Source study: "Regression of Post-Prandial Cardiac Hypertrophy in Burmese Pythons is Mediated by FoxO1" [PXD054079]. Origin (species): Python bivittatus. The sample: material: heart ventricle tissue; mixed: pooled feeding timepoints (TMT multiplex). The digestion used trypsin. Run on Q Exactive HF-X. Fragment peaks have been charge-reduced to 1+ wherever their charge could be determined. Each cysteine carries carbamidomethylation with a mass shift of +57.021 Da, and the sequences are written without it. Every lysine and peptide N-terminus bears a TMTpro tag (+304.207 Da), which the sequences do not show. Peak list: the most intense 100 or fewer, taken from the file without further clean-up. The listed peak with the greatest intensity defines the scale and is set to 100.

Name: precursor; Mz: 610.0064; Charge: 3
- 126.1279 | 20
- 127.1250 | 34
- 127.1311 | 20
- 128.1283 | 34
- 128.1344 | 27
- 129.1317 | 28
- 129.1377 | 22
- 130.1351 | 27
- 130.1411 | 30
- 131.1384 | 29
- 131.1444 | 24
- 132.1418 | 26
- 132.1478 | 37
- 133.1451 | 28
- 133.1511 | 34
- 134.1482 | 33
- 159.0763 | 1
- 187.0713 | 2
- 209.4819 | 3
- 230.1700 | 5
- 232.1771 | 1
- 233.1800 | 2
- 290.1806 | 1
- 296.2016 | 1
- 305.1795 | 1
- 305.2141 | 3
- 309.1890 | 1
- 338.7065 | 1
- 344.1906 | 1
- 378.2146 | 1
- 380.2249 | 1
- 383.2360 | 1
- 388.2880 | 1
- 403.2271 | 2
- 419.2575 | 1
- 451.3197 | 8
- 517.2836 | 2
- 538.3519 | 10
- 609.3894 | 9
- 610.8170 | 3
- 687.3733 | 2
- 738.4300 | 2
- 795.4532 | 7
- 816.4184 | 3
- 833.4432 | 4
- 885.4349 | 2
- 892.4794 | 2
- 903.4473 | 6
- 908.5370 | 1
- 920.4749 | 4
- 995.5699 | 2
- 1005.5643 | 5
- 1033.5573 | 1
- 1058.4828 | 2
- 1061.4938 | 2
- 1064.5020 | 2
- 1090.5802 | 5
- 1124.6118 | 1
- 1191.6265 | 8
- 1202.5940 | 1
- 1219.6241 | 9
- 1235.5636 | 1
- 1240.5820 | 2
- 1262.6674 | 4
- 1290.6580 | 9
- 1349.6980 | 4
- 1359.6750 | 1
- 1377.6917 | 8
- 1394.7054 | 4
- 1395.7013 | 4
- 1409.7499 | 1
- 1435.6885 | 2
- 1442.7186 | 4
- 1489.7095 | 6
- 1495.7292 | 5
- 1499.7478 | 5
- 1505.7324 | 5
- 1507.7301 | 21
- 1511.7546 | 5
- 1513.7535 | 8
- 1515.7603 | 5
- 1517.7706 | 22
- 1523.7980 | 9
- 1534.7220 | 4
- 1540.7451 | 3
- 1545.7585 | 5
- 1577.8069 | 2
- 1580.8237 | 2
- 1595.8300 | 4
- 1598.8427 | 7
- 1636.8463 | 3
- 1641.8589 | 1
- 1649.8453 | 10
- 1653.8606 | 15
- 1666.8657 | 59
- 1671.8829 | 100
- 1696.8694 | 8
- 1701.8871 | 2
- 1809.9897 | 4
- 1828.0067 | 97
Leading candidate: NREESLGEASK
Match confidence: 99%
Close rivals: -
Modifications: only the fixed ones; Theoretical neutral mass: 1826.9983 Da; Mass error: -0.5 ppm; From protein: Spectrin beta chain (LOC103066834, A0A9F2N7W4); Position in protein: 1053-1063; Taxon: Python bivittatus; Neutral mass: 1826.997 Da
Matched peaks:
126.1279,tag reporter
127.1250,tag reporter
127.1311,tag reporter
128.1283,tag reporter
128.1344,tag reporter
129.1317,tag reporter
129.1377,tag reporter
130.1351,tag reporter
130.1411,tag reporter
131.1384,tag reporter
131.1444,tag reporter
132.1418,tag reporter
132.1478,tag reporter
133.1451,tag reporter
133.1511,tag reporter
134.1482,tag reporter
305.2141,tag ion
344.1906,b3-NH3++
419.2575,b1
451.3197,y1
517.2836,b6++
538.3519,y2
687.3733,b3-NH3
738.4300,y4
795.4532,y5
816.4184,b4-NH3
833.4432,b4
892.4794,a5
903.4473,b5-NH3
908.5370,y6
920.4749,b5
995.5699,y7
1005.5643,a6
1033.5573,b6
1090.5802,b7
1124.6118,y8
1191.6265,a8
1202.5940,b8-NH3
1219.6241,b8
1262.6674,a9
1290.6580,b9
1349.6980,a10
1359.6750,b10-H2O
1377.6917,b10
1409.7499,y10
1828.0067,p